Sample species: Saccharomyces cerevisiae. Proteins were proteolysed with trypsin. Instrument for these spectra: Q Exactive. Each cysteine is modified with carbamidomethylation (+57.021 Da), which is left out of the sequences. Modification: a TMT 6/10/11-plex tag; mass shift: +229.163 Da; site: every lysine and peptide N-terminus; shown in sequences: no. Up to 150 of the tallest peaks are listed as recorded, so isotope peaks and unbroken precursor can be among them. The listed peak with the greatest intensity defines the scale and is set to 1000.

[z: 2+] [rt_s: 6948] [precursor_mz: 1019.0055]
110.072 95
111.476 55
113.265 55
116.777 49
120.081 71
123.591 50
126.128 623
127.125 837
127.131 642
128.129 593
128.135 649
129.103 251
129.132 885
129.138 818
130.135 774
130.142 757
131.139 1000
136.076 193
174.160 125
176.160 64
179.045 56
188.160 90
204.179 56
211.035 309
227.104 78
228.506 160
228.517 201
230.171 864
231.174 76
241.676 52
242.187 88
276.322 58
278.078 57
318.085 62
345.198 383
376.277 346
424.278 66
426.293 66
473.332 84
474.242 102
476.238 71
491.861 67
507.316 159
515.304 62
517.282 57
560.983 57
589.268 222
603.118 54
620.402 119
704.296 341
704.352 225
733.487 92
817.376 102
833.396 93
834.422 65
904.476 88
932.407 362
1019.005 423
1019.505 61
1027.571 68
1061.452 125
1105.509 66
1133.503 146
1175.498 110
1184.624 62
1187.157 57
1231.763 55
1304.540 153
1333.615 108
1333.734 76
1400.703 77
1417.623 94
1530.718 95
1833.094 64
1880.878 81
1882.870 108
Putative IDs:
1) DEDDLDENELLMK (99%)
Modifications: only the fixed ones; Calculated monoisotopic mass: 2036.0025 Da; Precursor error: -3.0 ppm; Intensity explained: 71%; Bonds covered: 12 of 12; Residues whose order the peaks leave open: none
Peak labels: tag reporter = 126.128; tag reporter = 127.125; tag reporter = 127.131; tag reporter = 128.129; tag reporter = 128.135; tag reporter = 129.132; tag reporter = 129.138; tag reporter = 130.135; tag reporter = 130.142; tag reporter = 131.139; cleaved tag = 230.171; cleaved tag M+1 = 231.174; b1 = 345.198; y1 = 376.277; b2 = 474.242; y2 = 507.316; b3 = 589.268; y3 = 620.402; b4 = 704.296; y4 = 733.487; b5 = 817.376; b6 = 932.407; b7 = 1061.452; b8 = 1175.498; b9 = 1304.540; y9 = 1333.734; b10 = 1417.623; b11 = 1530.718